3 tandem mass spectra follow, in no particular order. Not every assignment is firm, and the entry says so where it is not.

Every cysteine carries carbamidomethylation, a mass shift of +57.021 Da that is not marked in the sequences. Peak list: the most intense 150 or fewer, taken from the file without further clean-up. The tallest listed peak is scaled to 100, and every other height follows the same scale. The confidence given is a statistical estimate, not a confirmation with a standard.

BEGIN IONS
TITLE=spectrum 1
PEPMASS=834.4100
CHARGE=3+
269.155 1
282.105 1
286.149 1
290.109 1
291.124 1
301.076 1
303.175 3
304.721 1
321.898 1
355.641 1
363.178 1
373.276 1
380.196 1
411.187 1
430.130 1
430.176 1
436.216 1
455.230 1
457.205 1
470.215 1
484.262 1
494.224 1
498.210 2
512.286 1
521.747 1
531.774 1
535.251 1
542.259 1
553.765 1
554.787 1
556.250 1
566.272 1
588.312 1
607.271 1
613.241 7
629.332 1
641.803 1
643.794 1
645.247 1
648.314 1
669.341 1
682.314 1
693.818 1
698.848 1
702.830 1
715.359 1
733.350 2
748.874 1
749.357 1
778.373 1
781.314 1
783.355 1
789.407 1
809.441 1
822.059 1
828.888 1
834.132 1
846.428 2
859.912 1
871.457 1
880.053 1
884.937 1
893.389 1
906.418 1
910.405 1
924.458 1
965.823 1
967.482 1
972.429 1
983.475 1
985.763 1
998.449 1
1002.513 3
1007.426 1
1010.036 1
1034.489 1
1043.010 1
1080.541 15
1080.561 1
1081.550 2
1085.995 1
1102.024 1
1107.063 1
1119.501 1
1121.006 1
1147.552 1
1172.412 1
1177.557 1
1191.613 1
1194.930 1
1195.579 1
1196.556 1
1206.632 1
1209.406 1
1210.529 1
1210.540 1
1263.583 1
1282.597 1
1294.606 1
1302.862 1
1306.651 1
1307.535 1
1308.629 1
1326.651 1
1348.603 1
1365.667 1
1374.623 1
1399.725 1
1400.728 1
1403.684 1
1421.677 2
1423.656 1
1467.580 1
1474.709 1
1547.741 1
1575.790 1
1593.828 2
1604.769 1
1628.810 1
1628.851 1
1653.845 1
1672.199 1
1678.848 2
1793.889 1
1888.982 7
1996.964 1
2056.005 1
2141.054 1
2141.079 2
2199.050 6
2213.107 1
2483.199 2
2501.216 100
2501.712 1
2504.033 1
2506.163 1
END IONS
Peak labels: 303.175 y2, 733.350 y6, 846.428 y7, 983.475 y8, 1080.541 y9, 1195.579 y10, 1282.597 y11, 641.803 y11^2, 1678.848 y15, 1888.982 y17, 1002.513 y18^2, 2141.054 y19, 498.210 b5, 613.241 b6, 910.405 b9, 553.765 b11^2, 1306.651 b13, 1421.677 b14, 884.937 b17^2, 2199.050 b21, 286.149 y2-17, 531.774 y9-18^2, 1177.557 y10-18, 1403.684 b14-18, 470.215 a5, 2501.216 prec, 1081.550 y9 iso1
Match: SAMAHDPISPVLSDPHLDTVDQR, probability 0.90

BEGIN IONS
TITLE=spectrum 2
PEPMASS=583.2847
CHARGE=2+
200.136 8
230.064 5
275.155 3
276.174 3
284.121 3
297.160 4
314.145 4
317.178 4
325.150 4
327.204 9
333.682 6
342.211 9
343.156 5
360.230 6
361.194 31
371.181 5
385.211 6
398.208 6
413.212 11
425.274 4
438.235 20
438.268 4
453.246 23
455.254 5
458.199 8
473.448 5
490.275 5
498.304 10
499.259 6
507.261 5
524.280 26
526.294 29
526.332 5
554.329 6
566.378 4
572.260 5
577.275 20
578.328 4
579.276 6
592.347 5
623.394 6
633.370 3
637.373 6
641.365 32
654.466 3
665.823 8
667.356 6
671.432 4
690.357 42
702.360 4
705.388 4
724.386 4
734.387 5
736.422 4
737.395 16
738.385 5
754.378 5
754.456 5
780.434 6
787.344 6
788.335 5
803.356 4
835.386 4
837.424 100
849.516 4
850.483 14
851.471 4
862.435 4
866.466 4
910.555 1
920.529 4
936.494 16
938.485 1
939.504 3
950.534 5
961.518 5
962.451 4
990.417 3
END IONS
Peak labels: 361.194 y2, 577.275 y4, 837.424 y6, 936.494 y7, 690.357 b6, 458.199 b4-18, 788.335 b7-17, 360.230 internal VFL
Match: DNVFLTDWR, probability 0.99

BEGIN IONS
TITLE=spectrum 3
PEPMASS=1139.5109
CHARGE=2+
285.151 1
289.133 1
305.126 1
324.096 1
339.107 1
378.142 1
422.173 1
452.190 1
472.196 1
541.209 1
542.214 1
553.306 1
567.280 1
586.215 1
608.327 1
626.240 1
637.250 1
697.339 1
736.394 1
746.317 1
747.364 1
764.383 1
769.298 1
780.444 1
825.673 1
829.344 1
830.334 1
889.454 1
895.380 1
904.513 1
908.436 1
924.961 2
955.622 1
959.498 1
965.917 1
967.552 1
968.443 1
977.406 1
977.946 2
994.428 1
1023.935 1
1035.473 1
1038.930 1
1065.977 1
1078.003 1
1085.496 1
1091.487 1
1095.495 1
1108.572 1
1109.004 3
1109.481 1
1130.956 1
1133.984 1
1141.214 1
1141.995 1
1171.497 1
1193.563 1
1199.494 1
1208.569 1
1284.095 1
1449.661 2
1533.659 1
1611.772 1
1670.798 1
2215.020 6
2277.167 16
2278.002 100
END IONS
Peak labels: 764.383 y7, 1208.569 y10, 1449.661 y13, 1065.977 y18^2, 541.209 b4, 829.344 b6, 1199.494 b10, 747.364 y7-17, 637.250 b5-64, 1171.497 a10, 2278.002 prec
Match: M(ox)MVYCKPSGEWEISVSCAK, probability 0.35; or MM(ox)VYCKPSGEWEISVSCAK, probability 0.25
Localization is not certain.

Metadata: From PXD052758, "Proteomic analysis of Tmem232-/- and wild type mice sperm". Sample species: Mus musculus. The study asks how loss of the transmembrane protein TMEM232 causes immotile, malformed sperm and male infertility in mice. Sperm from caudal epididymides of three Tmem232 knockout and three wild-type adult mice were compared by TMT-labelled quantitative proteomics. For digestion, trypsin was used. The instrument used was timsTOF Pro. These are deconvoluted peaks, so an ion of higher charge, the precursor included, can appear at its 1+ m/z.